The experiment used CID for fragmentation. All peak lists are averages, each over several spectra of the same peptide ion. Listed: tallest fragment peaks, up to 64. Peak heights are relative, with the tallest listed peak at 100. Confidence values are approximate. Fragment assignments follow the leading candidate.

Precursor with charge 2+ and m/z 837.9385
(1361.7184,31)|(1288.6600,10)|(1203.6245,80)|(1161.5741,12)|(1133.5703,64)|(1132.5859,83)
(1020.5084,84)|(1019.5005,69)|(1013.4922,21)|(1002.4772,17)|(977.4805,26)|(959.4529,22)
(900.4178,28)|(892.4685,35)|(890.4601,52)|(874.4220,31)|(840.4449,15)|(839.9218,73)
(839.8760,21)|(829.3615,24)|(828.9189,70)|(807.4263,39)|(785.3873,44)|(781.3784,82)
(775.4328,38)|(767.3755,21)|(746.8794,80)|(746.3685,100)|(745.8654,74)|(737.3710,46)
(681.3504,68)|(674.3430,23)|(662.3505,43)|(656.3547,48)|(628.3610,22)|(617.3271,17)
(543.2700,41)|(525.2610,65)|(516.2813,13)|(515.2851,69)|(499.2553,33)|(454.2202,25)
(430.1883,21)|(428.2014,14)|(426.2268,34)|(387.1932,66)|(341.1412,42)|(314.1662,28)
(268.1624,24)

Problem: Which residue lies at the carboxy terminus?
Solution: R, that is, arginine.

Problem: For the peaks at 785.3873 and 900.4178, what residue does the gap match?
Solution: The spacing comes out at 115.0305. That corresponds to aspartate (D), residue mass 115.0269.

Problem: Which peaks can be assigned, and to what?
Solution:
314.1662	b3
387.1932	y3
454.2202	b5-H2O
515.2851	y4
516.2813	y4 iso1
525.2610	b6-H2O
543.2700	b6
628.3610	a7
656.3547	b7
662.3505	y5
681.3504	y12++
745.8654	y13++
746.3685	y13++ iso1
746.8794	y13++ iso2
767.3755	b8-H2O
775.4328	y6
781.3784	y14++
785.3873	b8
828.9189	prec-H2O++
890.4601	y7
900.4178	b9
1002.4772	y8-NH3
1013.4922	b10
1019.5005	y8
1020.5084	y8 iso1
1132.5859	y9
1133.5703	y9 iso1
1203.6245	y10
1288.6600	b12

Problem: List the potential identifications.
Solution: LAEGTAIEDLFKPDR
Match confidence: 0.99

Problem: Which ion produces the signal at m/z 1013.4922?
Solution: Peak at m/z 1013.4922, assigned b10: the first 10 residues (LAEGTAIEDL), charge 1+.

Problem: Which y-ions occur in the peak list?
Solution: y3, y4, y5, y6, y7, y8, y9, y10, y12, y13 and y14.

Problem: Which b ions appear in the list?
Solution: b3, b6, b7, b8, b9, b10 and b12.